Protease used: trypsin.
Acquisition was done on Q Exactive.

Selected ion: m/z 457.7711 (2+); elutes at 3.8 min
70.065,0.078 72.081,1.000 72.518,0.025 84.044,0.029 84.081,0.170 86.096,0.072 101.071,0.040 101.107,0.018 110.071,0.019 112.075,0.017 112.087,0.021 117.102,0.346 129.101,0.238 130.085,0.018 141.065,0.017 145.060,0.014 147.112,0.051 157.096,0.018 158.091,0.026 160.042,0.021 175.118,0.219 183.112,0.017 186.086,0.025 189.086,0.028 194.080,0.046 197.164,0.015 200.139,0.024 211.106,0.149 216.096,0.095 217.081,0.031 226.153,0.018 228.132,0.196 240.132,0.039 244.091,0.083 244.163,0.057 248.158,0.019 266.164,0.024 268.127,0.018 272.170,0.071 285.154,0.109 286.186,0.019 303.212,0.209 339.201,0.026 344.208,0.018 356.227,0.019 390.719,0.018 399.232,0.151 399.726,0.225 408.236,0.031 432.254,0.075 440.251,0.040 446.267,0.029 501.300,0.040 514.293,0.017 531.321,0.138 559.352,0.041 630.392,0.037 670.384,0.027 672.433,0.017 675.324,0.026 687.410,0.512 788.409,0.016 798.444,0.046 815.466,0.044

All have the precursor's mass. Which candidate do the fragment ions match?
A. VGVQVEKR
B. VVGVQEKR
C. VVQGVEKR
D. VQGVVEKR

D, namely VQGVVEKR.

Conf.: firm, 99%
Assigned peaks:
immonium V: 72.081
y6: 687.410
internal GV-CO: 129.101
y7-NH3^2: 399.726
y1: 175.118
y2: 303.212
b2: 228.132
immonium K-NH3: 84.081
y7-H2O^2: 399.232
b2-NH3: 211.106
y4: 531.321
b3: 285.154
y3: 432.254
y7-NH3: 798.444
y7: 815.466
immonium Q: 101.071
y5: 630.392
y7^2: 408.236
immonium E-H2O: 84.044
y6-NH3: 670.384
y1-NH3: 158.091
internal QG: 186.086
y4^2: 266.164
a2: 200.139
immonium R-NH3: 112.087
y2-NH3: 286.186
internal GV: 157.096
immonium K: 101.107
b3-NH3: 268.127
y6^2: 344.208
y4-NH3: 514.293